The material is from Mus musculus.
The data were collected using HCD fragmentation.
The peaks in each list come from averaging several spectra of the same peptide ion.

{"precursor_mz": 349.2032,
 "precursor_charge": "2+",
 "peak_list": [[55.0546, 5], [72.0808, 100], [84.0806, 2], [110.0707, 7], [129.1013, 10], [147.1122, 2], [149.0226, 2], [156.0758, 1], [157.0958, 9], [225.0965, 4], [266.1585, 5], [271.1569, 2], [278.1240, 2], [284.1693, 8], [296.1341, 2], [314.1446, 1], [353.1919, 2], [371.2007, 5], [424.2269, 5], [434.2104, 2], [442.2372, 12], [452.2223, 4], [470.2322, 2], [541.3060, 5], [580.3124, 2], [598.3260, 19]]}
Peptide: VGVASHK [99%]
Mods: none | Calculated monoisotopic mass: 696.3919 Da | Bond coverage: 6 of 6 | Protein: Protein S100-A8 (S100a8, P27005) | Order not shown by the fragments: none
Fragment annotation:
m/z 72.0808: V immonium
m/z 598.3260: y6
m/z 442.2372: y4
m/z 129.1013: a2
m/z 157.0958: b2
m/z 284.1693: y2
m/z 110.0707: H immonium
m/z 371.2007: y3
m/z 424.2269: y4-18
m/z 266.1585: y2-18
m/z 541.3060: y5
m/z 225.0965: SH internal
m/z 580.3124: y6-18
m/z 296.1341: ASH internal
m/z 84.0806: K-17 immonium
m/z 147.1122: y1
m/z 278.1240: ASH-18 internal
m/z 271.1569: y5^2
m/z 353.1919: y3-18